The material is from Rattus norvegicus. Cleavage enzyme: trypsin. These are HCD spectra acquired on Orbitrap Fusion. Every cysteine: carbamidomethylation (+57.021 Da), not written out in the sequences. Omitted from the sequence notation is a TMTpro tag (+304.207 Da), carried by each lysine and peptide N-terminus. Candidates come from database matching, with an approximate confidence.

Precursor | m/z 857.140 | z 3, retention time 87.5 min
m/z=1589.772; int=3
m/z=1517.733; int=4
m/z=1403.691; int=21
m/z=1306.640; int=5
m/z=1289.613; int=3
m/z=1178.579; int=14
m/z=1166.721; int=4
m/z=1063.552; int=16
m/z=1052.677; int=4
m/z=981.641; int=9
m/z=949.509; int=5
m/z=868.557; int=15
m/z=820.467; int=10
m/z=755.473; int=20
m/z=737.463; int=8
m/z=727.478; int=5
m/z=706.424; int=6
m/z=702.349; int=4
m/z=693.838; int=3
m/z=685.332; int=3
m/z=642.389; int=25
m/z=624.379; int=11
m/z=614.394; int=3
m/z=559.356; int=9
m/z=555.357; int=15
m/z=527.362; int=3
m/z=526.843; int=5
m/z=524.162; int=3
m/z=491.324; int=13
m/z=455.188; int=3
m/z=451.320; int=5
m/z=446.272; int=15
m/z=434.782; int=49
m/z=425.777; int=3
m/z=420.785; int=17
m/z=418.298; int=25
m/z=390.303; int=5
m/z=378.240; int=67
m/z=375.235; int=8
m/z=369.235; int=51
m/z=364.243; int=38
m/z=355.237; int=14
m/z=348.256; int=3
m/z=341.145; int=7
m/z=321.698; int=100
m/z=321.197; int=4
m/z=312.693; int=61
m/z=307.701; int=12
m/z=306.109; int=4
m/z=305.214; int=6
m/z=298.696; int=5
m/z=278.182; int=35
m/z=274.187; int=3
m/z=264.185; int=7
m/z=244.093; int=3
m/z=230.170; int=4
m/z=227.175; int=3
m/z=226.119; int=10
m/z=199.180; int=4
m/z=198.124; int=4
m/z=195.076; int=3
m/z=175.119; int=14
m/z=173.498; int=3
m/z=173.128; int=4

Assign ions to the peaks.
[(175.119, "y1"), (274.187, "y2"), (375.235, "y3"), (446.272, "y4"), (559.356, "y5"), (706.424, "y6"), (820.467, "y7"), (949.509, "y8"), (1063.552, "y9"), (1178.579, "y10"), (1306.640, "y11"), (1403.691, "y12"), (702.349, "y12++"), (1517.733, "y13"), (418.298, "b1"), (555.357, "b2"), (278.182, "b2++"), (642.389, "b3"), (321.698, "b3++"), (755.473, "b4"), (378.240, "b4++"), (868.557, "b5"), (434.782, "b5++"), (981.641, "b6"), (491.324, "b6++"), (1052.677, "b7"), (526.843, "b7++"), (1166.721, "b8"), (1289.613, "y11-NH3"), (693.838, "y12-NH3++"), (624.379, "b3-H2O"), (312.693, "b3-H2O++"), (737.463, "b4-H2O"), (369.235, "b4-H2O++"), (425.777, "b5-H2O++"), (390.303, "a1"), (527.362, "a2"), (614.394, "a3"), (727.478, "a4"), (198.124, "internal PQ-CO"), (199.180, "internal II-CO"), (226.119, "internal PQ"), (227.175, "internal II"), (244.093, "internal QD"), (341.145, "internal PQD"), (455.188, "internal NPQD"), (305.214, "intact tag")]

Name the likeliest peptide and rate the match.
1. LHSIILANPQDNENFIATVR 0.99

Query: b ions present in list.
b1, b2, b3, b4, b5, b6, b7 and b8.

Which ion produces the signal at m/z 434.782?
It is b5++ at m/z 434.782: the first 5 residues (LHSII), charge 2+.

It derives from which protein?
High mobility group protein 20A (Hmg20a, A0A8I6ATE6), residues 323 to 342.

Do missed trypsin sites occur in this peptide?
There are none.